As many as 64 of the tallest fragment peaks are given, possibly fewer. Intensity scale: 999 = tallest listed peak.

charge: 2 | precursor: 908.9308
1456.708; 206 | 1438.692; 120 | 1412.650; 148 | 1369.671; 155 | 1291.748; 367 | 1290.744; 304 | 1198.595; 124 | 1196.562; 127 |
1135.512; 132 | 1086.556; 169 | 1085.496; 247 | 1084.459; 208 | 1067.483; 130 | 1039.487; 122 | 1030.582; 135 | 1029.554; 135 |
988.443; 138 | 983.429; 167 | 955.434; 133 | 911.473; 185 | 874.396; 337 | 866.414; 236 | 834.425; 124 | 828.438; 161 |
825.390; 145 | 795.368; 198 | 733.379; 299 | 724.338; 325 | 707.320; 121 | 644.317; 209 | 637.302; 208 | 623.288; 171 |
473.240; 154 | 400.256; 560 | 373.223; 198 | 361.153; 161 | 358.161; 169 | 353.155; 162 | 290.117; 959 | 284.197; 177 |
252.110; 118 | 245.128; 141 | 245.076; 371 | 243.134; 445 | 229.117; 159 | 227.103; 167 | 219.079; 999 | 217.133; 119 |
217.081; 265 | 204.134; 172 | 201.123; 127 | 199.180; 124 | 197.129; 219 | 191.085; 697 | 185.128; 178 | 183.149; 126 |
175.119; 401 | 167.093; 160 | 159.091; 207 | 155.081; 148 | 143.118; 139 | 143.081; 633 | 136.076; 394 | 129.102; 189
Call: SMAASGNLGH[+57.0215]TPFLDEL - 0.40
Fragment annotation:
219.079 b2
290.117 b3
191.085 a2
243.134 y2-H2O
733.379 y6
1456.708 y13
358.161 y3-H2O
983.429 b10
353.155 int(GH[+57.0215]T)
361.153 b4
1369.671 y12
473.240 int(PFLD)
955.434 a10
834.425 y7
1198.595 y10
1438.692 y13-H2O

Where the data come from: Sample origin: Mus musculus. Recorded for this sample: genotype: wild type. The digest was prepared with trypsin. Fragment spectra were generated by HCD and measured on Q Exactive Plus.